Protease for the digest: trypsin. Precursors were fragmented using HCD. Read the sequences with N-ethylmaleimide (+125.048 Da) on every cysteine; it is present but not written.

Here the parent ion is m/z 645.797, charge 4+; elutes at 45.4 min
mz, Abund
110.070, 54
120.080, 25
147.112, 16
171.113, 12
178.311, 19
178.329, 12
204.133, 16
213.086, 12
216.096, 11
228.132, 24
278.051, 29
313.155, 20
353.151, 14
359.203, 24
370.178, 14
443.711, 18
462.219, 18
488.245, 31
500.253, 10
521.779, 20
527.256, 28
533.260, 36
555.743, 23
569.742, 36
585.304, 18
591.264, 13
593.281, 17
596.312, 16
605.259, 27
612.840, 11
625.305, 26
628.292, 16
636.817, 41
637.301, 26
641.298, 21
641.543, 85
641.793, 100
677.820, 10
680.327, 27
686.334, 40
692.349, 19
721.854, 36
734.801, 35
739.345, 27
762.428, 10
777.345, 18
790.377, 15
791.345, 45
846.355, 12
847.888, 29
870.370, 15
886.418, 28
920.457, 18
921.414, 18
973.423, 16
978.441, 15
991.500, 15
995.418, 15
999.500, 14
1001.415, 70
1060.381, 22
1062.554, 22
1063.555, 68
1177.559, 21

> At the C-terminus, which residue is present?
Arginine [R].

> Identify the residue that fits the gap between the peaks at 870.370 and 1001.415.
Peak-to-peak difference 131.045; matches methionine (M), residue mass 131.040.

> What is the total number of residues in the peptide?
A total of 22 residues.

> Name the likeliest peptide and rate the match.
1) NYRESYGMHASN[Deamidated]GILFNHESPR | probable, 95%

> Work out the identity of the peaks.
110.070 -> imm. H, 120.080 -> imm. F, 171.113 -> int(GI), 313.155 -> y5++, 359.203 -> y3, 370.178 -> y6++, 443.711 -> y7++, 488.245 -> y4, 500.253 -> y8++, 527.256 -> y14+++, 569.742 -> b9++, 585.304 -> y10++, 605.259 -> b10++, 625.305 -> y5, 641.298 -> precursor-H2O++++, 641.543 -> precursor-NH3++++, 641.793 -> precursor-NH3++++ M+1, 677.820 -> y12-NH3++, 686.334 -> y12++, 721.854 -> y13++, 734.801 -> b13++, 739.345 -> y6, 790.377 -> y14++, 791.345 -> b14++, 847.888 -> b15++, 870.370 -> b7, 886.418 -> y7, 921.414 -> b16++, 973.423 -> a8, 978.441 -> b17++, 999.500 -> y8, 1001.415 -> b8

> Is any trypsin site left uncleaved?
1, namely after R3.

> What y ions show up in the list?
y3, y4, y5, y6, y7, y8, y10, y12, y13 and y14.